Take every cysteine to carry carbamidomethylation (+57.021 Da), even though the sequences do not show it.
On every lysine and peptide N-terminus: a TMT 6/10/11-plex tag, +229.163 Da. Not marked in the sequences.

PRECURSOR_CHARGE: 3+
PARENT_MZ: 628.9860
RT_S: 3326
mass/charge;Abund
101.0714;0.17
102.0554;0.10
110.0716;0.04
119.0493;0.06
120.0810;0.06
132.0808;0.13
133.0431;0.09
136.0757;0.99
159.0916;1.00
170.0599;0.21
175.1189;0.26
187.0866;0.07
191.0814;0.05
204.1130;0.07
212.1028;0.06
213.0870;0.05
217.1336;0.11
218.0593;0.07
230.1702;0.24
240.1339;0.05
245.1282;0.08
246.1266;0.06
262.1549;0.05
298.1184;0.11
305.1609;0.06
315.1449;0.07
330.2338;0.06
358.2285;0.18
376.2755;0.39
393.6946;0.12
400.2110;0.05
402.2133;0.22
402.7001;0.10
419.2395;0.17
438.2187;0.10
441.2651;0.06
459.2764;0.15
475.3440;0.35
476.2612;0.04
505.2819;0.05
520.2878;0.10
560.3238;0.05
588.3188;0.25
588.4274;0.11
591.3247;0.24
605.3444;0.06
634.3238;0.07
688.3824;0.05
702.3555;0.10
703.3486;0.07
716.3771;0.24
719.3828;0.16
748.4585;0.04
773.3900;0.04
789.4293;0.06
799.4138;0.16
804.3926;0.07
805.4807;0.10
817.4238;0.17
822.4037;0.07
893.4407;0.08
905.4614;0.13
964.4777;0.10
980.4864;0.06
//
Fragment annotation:
* 175.1189 = y1+
* 419.2395 = y3+
* 520.2878 = y4+
* 591.3247 = y5+
* 719.3828 = y6+
* 905.4614 = y7+
* 358.2285 = b1+
* 459.2764 = b2+
* 588.3188 = b3+
* 716.3771 = b4+
* 817.4238 = b5+
* 980.4864 = b6+
* 305.1609 = y2-NH3+
* 402.2133 = y3-NH3+
* 702.3555 = y6-NH3+
* 441.2651 = b2-H2O+
* 799.4138 = b5-H2O+
* 330.2338 = a1+
* 560.3238 = a3+
* 688.3824 = a4+
* 789.4293 = a5+
* 217.1336 = internal PF-CO
* 245.1282 = internal PF
* 315.1449 = internal WQ
* 101.0714 = immonium Q
* 102.0554 = immonium E
* 120.0810 = immonium F
* 136.0757 = immonium Y
* 159.0916 = immonium W
* 230.1702 = cleaved tag
Leading candidate: QTEQTYWQATPFR (almost certain)
Modified residues: only the fixed ones
Calculated mass: 1883.9369 Da
Matched intensity: 64%
Bonds covered: 11 of 12
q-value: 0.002
Observed mass: 1883.936 Da

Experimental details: The sample is from Homo sapiens. Experimental condition: run type: fraction series; material: corneal stroma tissue (surgical lenticule); clinical group: myopia; tmt channels: low myopia (3 pools) and high myopia (3 pools); fraction: fraction 8. Proteolysis was carried out with trypsin. Instrument used: Q Exactive. Fragmentation used: HCD.